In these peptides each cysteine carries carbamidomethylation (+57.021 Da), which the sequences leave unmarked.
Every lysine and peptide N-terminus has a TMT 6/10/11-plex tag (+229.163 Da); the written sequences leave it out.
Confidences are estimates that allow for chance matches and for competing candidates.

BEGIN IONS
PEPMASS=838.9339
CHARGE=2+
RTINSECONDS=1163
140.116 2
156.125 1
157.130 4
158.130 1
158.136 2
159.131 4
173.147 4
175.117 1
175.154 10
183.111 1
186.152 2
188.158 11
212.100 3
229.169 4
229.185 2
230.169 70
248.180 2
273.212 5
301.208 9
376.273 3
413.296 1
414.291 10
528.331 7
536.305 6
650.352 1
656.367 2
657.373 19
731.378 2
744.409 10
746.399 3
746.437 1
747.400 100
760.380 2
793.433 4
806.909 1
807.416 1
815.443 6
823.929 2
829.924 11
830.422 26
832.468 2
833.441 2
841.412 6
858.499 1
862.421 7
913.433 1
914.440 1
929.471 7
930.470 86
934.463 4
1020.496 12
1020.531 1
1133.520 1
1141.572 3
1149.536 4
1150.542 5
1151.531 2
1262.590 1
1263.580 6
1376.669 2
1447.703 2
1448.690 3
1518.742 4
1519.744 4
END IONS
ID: ALNESADPNCK
Est. probability: 99%
Chemical formula: C64[13C]8H119N17[15N]2O24S; Theoretical neutral mass: 1675.8605 Da; Explained intensity: 79%; Bond coverage: 10 of 10; Precursor neutral mass: 1675.853 Da; Residues whose order the peaks leave open: none
Peaks accounted for:
y1: 376.273
y2: 536.305
y3: 650.352
y4: 747.400
y5: 862.421
y7: 1020.496
y8: 1149.536
y9: 1263.580
y10: 1376.669
b1: 301.208
b2: 414.291
b3: 528.331
b4: 657.373
b5: 744.409
b6: 815.443
b7: 930.470
b9: 1141.572
b7-17: 913.433
a1: 273.212
prec-18^2: 829.924
prec-17^2: 830.422
int PN: 212.100
whole tag: 230.169
b7-17 iso1: 914.440
y8 iso1: 1150.542

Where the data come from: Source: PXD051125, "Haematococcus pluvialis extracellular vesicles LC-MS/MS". The study profiles the proteins of extracellular vesicles isolated from the culture medium of the microalga Haematococcus pluvialis at three growth stages (green vegetative motile, green nonmotile, red nonmotile cyst), grown under high light and sodium acetate stress. Two biological replicates per stage were TMT-labelled, pooled, and fractionated by HPLC before LC-MS/MS. Recorded for this sample: organism: Haematococcus pluvialis; material: extracellular vesicles from culture medium; treatment: high light (350 µmol/m2/s) and sodium acetate (45 mM) stress; extract: exosome protein extraction kit, tryptic peptides; method: TMT labelling, HPLC fractionation, LC-MS/MS. Proteolytic enzyme: trypsin.